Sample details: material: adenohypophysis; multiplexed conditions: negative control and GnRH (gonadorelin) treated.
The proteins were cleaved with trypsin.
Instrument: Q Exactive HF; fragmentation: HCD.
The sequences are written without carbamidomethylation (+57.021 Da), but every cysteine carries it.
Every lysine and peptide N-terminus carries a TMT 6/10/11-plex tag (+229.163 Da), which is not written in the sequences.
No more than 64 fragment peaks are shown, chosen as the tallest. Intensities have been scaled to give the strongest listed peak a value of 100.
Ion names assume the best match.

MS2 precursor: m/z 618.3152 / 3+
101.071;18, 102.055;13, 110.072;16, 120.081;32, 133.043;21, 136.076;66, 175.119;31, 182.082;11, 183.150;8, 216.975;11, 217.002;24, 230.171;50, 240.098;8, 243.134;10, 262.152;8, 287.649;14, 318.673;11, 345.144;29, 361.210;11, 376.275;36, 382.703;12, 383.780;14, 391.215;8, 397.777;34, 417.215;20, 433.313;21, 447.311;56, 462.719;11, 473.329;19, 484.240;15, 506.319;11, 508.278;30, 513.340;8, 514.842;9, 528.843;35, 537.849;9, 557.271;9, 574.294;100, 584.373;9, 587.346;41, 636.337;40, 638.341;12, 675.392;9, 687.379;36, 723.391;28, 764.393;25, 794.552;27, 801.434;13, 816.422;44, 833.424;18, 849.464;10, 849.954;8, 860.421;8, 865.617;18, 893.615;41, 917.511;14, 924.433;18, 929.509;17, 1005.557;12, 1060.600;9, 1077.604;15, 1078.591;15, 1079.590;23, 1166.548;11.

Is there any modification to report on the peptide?
No, none to report.

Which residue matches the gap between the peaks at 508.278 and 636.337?
The two peaks differ by 128.059; this matches glutamine (Q), residue mass 128.059.

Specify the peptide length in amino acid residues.
13 residues long.

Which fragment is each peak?
101.071 = immonium Q, 102.055 = immonium E, 120.081 = immonium F, 133.043 = immonium C(cam), 175.119 = y1, 230.171 = tag ion, 262.152 = y2, 287.649 = y5 2+, 361.210 = b1, 508.278 = b2, 557.271 = y5-NH3, 574.294 = y5, 636.337 = b3, 687.379 = y6, 764.393 = b4, 816.422 = y7, 924.433 = b5, 929.509 = y8, 1166.548 = b7

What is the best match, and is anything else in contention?
* MFQQCLELPSQSR - 99%

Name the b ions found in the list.
b1, b2, b3, b4, b5 and b7.

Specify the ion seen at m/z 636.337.
Peak at m/z 636.337, assigned b3: the first 3 residues (MFQ), charge 1+.